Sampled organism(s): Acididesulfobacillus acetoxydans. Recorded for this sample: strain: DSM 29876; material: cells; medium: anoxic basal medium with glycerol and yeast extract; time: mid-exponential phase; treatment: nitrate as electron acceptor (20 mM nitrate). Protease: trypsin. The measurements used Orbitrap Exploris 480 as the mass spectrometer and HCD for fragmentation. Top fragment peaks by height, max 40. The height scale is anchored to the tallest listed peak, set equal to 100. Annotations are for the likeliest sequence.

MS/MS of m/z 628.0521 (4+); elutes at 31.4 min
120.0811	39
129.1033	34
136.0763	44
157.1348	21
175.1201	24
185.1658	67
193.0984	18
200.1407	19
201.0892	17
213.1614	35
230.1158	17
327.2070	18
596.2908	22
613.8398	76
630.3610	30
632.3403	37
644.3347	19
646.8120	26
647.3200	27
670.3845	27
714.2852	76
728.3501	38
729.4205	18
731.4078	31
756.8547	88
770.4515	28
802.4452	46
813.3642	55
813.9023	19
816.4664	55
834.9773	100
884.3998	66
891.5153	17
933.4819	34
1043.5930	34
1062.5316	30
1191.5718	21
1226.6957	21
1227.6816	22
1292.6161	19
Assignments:
mz,ion
175.1201,y1
632.3403,y5
731.4078,y6
802.4452,y7
933.4819,y8
1062.5316,y9
1191.5718,y10
596.2908,y10++
1292.6161,y11
646.8120,y11++
728.3501,y12++
756.8547,y13++
714.2852,b6
813.3642,b7
884.3998,b8
200.1407,internal-AK
201.0892,internal-EA
120.0811,F immonium
136.0763,Y immonium
Putative peptide: AHNFDEVALGYTEEMAVEEAKR (99%)
Modified residues: none | Molecular formula: C108H165N29O38S | Calculated mass: 2508.1591 Da | Error: +8.0 ppm | Matched intensity: 51% | Backbone bonds with an ion: 13 of 21 | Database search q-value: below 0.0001 | Protein match: Ferredoxin-NADP+ reductase (DEACI_2509, A0A8S0VXP4) | Protein positions: 19-40 | Taxon: Acididesulfobacillus acetoxydans | Precursor neutral mass: 2508.179 Da | Residues the ladder does not order: A1-E6, E18-K21
Likely co-fragmented peptide: VLNLSVGEVLGR [z=2] - b2 213.1614, b3 327.2070, y6 630.3610, y8 816.4664, y10 1043.5930